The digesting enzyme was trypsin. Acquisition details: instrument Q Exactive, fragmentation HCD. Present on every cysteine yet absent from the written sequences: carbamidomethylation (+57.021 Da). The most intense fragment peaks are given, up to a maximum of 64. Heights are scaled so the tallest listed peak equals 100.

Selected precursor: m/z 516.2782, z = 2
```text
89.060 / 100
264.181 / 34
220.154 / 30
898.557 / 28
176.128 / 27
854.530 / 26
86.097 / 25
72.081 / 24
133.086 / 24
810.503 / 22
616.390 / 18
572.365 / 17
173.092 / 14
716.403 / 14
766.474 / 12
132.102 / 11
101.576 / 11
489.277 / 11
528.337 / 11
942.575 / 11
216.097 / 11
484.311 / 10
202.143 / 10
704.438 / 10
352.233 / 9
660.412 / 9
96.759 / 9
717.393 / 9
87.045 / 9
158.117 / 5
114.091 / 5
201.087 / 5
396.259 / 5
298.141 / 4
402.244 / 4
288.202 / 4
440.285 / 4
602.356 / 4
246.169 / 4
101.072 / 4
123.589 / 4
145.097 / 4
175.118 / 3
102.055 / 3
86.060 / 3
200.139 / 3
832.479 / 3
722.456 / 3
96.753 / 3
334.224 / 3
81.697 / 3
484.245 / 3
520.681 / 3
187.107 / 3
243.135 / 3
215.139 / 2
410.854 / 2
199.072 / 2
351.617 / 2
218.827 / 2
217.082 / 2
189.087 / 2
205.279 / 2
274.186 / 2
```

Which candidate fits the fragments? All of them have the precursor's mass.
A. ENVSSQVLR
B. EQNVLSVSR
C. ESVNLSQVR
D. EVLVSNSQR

Answer: C
Ion matches (b and y): 3 for A, 2 for B, 7 for C and 1 for D.

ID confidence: 99%
Peaks accounted for: [(72.08, "Imm-V"), (86.10, "Imm-L/I"), (101.07, "Imm-Q"), (102.06, "a1"), (175.12, "y1"), (189.09, "a2"), (199.07, "b2-H2O"), (217.08, "b2"), (274.19, "y2"), (298.14, "b3-H2O"), (402.24, "y3"), (489.28, "y4"), (602.36, "y5"), (716.40, "y6")]